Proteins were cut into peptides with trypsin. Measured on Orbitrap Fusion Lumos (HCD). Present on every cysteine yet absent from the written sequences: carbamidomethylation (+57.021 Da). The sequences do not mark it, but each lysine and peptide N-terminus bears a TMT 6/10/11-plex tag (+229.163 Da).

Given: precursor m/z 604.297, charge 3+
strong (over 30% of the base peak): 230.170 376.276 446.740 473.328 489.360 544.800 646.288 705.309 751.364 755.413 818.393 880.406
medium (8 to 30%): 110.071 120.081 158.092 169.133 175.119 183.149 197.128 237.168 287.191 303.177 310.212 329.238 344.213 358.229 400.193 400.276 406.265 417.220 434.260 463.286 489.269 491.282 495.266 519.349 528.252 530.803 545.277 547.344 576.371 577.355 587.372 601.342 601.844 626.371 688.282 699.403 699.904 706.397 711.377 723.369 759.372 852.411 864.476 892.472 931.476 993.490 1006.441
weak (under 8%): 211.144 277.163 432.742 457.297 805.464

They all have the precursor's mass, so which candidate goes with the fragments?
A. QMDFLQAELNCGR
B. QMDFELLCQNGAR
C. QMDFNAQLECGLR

Choice B, QMDFELLCQNGAR. Series b and y, matched ions: 4 for A, 12 for B and 4 for C.

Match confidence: 0.99
Peaks accounted for: 120.081 is immonium F, 158.092 is y1-NH3, 175.119 is y1, 230.170 is whole tag, 303.177 is y3, 358.229 is b1, 400.193 is y4-NH3, 417.220 is y4, 489.269 is b2, 528.252 is y5-NH3, 545.277 is y5, 688.282 is y6-NH3, 705.309 is y6, 723.369 is a4, 751.364 is b4, 818.393 is y7, 852.411 is a5, 880.406 is b5, 931.476 is y8, 993.490 is b6
Apparently also in the isolation window: VAPEEHPVLLTEAPLNPK (4+, m/z 603.85): 376.276 is y1, 400.276 is b2, 473.328 is y2, 587.372 is y3, 626.371 is b4, 755.413 is b5, 892.472 is b6